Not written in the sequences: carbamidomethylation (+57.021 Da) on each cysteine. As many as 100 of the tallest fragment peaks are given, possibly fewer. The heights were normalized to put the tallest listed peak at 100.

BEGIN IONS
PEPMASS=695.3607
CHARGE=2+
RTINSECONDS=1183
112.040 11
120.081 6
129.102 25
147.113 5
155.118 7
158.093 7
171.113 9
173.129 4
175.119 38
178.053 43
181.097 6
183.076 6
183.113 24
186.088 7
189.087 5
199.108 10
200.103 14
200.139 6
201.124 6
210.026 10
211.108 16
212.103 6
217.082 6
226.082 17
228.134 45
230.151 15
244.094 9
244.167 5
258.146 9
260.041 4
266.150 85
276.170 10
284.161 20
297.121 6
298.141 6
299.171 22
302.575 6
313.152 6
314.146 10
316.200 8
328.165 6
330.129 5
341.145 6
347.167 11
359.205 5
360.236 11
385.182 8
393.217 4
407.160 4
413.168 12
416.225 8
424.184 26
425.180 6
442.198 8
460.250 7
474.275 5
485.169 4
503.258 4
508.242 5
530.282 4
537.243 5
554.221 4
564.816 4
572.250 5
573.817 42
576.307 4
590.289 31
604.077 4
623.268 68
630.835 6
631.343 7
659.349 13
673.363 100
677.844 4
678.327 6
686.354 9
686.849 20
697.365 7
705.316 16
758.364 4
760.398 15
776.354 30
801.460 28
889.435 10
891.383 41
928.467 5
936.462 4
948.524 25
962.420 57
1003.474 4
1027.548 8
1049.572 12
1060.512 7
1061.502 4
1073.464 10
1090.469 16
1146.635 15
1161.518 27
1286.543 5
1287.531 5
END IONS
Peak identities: 175.12 [y1 +R] | 360.24 [y3 +GK] | 576.31 [y5 +SE] | 673.36 [y6 +P] | 801.46 [y7 +K] | 948.52 [y8 +F] | 1049.57 [y9 +T] | 1146.64 [y10 +P] | 573.82 [y10(2+)] | 630.84 [y11(2+) +N] | 244.09 [b2 +(+42.01)-SN] | 341.15 [b3 +P] | 442.20 [b4 +T] | 158.09 [y1-NH3] | 564.82 [y10-H2O(2+)] | 226.08 [b2-H2O] | 424.18 [b4-H2O] | 313.15 [a3] | 686.35 [precursor-H2O(2+)] | 686.85 [precursor-NH3(2+)] | 120.08 [imm F]
Proposed sequence: (+42.01)-SNPTFKPSEGKR, confident, 99%
PTMs: acetylation on the N-terminus | Elemental formula: C60H96N18O20 | Theoretical neutral mass: 1388.7048 Da | Error: +1.5 ppm | Share of listed intensity explained: 29% | Backbone bonds with an ion: 9 of 11 | From protein: c-Myc-binding protein (GEV33_006364, A0A8J6LDM2) | Protein positions: 2-13 | Observed mass: 1388.707 Da
Looks chimeric with: INAQADADSSGPSR, 2+, precursor 694.82. Ions: 228.13 [b2] | 299.17 [b3] | 359.21 [y3] | 416.23 [y4] | 503.26 [y5] | 590.29 [y6] | 705.32 [y7] | 776.35 [y8] | 891.38 [y9] | 962.42 [y10] | 1161.52 [y12]

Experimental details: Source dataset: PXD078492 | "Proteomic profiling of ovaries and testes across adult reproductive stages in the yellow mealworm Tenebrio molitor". Biological source: Tenebrio molitor. Digestion enzyme: trypsin. Note that the data were acquired on Q Exactive HF with HCD fragmentation.